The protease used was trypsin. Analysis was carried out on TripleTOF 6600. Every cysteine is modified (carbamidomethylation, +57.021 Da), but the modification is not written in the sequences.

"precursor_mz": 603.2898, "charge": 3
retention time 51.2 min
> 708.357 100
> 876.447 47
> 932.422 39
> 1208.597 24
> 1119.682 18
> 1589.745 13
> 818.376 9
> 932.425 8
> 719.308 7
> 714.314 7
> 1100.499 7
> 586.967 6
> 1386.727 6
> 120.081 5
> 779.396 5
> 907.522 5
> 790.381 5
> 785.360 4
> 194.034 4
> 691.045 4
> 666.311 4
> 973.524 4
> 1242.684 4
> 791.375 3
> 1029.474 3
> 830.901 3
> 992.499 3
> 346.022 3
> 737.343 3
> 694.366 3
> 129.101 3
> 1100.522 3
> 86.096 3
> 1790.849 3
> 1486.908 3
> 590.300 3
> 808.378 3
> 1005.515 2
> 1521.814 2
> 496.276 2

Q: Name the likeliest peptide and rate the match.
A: FADDRNVNPAPDVSYK (99%)

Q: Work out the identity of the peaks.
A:
120.08: Imm-F
129.10: y1-18
496.28: y4
708.36: y6
719.31: b6
779.40: y7
790.38: a7
818.38: b7
830.90: y15^2
876.45: y8
932.42: b8
1029.47: b9
1100.52: b10
1589.75: y14

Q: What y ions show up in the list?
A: y4, y6, y7, y8, y14 and y15.

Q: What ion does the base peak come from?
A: m/z 708.357 is y6: the last 6 residues (PDVSYK), charge 1+.

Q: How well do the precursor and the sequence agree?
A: The calculated value is m/z 603.2918, and the resulting error is -3.4 ppm.

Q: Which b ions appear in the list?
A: b6, b7, b8, b9 and b10.